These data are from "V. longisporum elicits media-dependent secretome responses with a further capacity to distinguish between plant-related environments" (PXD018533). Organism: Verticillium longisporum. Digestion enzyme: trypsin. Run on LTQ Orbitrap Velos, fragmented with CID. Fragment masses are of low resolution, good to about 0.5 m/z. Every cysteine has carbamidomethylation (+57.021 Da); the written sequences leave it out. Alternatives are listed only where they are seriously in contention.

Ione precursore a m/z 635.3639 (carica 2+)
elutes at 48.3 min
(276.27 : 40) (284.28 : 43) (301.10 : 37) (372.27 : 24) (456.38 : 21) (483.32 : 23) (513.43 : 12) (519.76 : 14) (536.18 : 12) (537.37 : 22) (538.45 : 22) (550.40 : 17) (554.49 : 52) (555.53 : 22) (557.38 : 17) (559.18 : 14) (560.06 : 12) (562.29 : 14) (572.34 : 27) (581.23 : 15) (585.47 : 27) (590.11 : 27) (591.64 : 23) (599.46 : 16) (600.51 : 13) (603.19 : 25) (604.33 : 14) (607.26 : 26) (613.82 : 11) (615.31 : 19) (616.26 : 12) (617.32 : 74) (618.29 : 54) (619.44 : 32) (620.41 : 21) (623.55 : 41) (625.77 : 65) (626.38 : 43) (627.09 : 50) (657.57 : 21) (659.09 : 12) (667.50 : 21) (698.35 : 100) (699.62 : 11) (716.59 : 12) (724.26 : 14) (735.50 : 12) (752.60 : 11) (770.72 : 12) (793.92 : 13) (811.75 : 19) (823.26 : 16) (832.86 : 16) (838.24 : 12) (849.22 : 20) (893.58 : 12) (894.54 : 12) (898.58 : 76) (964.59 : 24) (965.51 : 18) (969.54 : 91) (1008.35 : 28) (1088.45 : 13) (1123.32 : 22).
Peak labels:
456.38 y4
585.47 y5
698.35 y6
811.75 y7
898.58 y8
969.54 y9
301.10 b2
372.27 b3
572.34 b5
626.38 precursor-18^2
Candidate sequences: {"WNASIIEPLVK": "very strong, 99%"}
Modified residues: none | Calculated monoisotopic mass: 1268.7129 Da | Cleavages seen: 6 of 10